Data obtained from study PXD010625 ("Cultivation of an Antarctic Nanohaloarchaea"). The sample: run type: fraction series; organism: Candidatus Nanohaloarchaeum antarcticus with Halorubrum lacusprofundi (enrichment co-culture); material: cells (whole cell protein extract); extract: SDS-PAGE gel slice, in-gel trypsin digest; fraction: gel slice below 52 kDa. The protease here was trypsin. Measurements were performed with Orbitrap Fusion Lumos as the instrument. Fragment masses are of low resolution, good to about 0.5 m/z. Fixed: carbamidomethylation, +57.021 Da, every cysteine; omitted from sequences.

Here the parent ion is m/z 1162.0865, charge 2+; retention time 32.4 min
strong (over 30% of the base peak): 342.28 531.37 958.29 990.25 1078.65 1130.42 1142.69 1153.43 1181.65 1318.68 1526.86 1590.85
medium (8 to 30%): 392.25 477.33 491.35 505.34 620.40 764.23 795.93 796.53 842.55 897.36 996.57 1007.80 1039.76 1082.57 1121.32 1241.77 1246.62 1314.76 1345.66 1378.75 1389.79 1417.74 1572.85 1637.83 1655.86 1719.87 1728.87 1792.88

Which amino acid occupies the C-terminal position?
Lysine (K)

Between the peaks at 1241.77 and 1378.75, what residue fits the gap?
Observed 136.98, residue mass 137.06, matched to histidine (H).

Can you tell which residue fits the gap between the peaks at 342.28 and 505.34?
Between the peaks lies a gap of 163.06, matching tyrosine (Y), for which the residue mass is 163.06.

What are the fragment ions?
| m/z | ion |
|---|---|
| 531.37 | y5 |
| 1142.69 | y10 |
| 1241.77 | y11 |
| 1378.75 | y12 |
| 1590.85 | y14 |
| 795.93 | y14++ |
| 1719.87 | y15 |
| 342.28 | b3 |
| 505.34 | b4 |
| 1082.57 | b9 |
| 1181.65 | b10 |
| 1318.68 | b11 |
| 1417.74 | b12 |
| 1792.88 | b15 |
| 990.25 | b17++ |
| 1039.76 | b18++ |
| 1572.85 | y14-H2O |
| 477.33 | a4 |
| 1389.79 | a12 |
| 1153.43 | precursor-H2O++ |

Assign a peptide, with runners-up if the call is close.
ILDYVEPDHVHVM[Oxidation]LDGEVVK (confidence 0.99)

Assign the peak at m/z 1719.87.
Ion y15 is the peak at m/z 1719.87: the last 15 residues (EPDHVHVMLDGEVVK), charge 1+.

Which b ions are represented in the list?
b3, b4, b9, b10, b11, b12, b15, b17 and b18.